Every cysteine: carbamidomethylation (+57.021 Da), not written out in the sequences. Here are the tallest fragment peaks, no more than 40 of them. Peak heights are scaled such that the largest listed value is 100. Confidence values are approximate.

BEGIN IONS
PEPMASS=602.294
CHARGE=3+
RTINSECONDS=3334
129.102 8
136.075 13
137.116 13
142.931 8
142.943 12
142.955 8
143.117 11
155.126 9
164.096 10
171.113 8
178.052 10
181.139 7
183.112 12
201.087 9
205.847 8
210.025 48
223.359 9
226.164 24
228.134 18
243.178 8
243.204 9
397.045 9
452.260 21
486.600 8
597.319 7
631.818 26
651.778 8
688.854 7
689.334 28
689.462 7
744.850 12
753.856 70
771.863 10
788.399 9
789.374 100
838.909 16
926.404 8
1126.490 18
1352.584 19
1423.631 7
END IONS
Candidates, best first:
1. GAVAEDGDELR(+10)TEPEAK(+8) 0.99
Explained intensity: 56% | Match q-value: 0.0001 | Protein: DNA repair nuclease/redox regulator APEX1 (APEX1, P27695) | Protein's organism: Homo sapiens
Assigned peaks:
- 789.374: y14^2
- 753.856: y13^2
- 689.334: y12^2
- 631.818: y11^2
- 226.164: y2
- 452.260: y4
- 228.134: b3
- 838.909: y15^2
- 137.116: y1-H2O
- 744.850: y13-H2O^2
- 143.117: internal AV-CO
- 201.087: internal AE
- 155.126: y1
- 171.113: internal AV

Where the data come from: The sample under study is from Homo sapiens. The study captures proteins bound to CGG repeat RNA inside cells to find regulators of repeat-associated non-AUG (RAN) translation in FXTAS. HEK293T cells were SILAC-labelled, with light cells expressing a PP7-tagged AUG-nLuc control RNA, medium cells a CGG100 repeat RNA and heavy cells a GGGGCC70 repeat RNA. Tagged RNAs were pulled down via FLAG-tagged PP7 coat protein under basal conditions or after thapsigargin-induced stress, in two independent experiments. The sample: strain: HEK293T; material: cells; extract: FLAG pull-down of PP7-tagged RNA. Protease used: trypsin. The peptide ions were fragmented by HCD; the mass spectrometer was Orbitrap Fusion.